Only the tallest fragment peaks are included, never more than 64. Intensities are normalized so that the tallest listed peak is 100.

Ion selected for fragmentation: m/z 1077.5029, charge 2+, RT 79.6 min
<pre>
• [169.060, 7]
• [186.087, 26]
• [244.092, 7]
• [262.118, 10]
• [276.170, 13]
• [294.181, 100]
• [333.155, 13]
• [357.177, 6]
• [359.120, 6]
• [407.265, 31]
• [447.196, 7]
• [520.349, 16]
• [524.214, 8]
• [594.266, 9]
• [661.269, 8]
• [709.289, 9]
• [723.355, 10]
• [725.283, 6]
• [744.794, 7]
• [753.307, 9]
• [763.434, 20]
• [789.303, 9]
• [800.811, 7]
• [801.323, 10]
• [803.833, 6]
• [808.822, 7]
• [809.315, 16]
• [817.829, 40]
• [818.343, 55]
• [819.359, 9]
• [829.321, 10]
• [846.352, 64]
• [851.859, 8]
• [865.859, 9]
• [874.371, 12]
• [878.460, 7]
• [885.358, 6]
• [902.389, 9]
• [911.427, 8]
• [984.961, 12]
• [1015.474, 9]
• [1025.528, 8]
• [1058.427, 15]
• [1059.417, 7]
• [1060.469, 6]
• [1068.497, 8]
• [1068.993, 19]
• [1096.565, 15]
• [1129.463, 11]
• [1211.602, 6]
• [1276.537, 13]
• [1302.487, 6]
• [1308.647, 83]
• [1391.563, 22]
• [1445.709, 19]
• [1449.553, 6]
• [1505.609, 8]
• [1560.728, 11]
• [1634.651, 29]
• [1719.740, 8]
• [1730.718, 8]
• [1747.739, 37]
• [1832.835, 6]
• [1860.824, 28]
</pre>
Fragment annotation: y2 at 294.181, y11 at 1308.647, b7 at 846.352, b14(2+) at 817.829, b15 at 1747.739, y3 at 407.265, b14 at 1634.651, b16 at 1860.824, b2 at 186.087, b12 at 1391.563, y6 at 763.434, precursor-17(2+) at 1068.993, y12 at 1445.709, y4 at 520.349, b14-17(2+) at 809.315, y9 at 1096.565, b9 at 1058.427, y2-18 at 276.170, b3 at 333.155, b11 at 1276.537, b15(2+) at 874.371, y16(2+) at 984.961, y13 at 1560.728, b10 at 1129.463, internal FN at 262.118, b7-17 at 829.321, y12(2+) at 723.355, b15-17(2+) at 865.859, b5 at 594.266, b6 at 709.289, b13(2+) at 753.307, y15(2+) at 911.427, precursor-18(2+) at 1068.497, b13 at 1505.609, b15-17 at 1730.718, internal FNFD at 524.214, a15 at 1719.740, y8 at 1025.528, b14-18(2+) at 808.822, b2-17 at 169.060, b13-17(2+) at 744.794, internal NE at 244.092, b4 at 447.196, y7 at 878.460, internal NEL at 357.177, y10 at 1211.602, internal DNE at 359.120
What it could be:
* GQFNFDHPDAFDNELIFK (high)
Modifications: none | Formula: C100H136N24O30 | Precursor mass error: +2.7 ppm | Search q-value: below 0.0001 | Organism: Mus musculus | Neutral mass: 2152.991 Da | Order not fixed by the main ion series: G1-Q2, F17-K18

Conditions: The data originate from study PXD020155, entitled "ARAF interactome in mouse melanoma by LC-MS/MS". Organism of origin: Mus musculus. The study asks which proteins bind ARAF in NRAS-mutated mouse melanoma cells. Endogenous ARAF was immunoprecipitated from ARAF-only cells (BRAF and CRAF double knockout, 5 replicates) and from control cells with shRNA knockdown of ARAF (4 replicates). The immune complexes were compared by label-free quantitative LC-MS/MS. NP40 lysis; anti-ARAF immunoprecipitation with protein-A magnetic beads; on-bead trypsin/LysC digestion; C18 StageTip desalting; nanoLC on a 50 cm C18 column; Q Exactive HF-X, data-dependent top-20 HCD, label-free. Experimental condition: strain: NRAS-mutated mouse melanoma cells; material: cultured melanoma cells; medium: HAM F-12 with 10% fetal bovine serum; extract: anti-ARAF immunoprecipitation, on-bead tryptic digest. Enzyme: trypsin. The mass spectrometer used was Q Exactive HF-X, with HCD as the fragmentation method.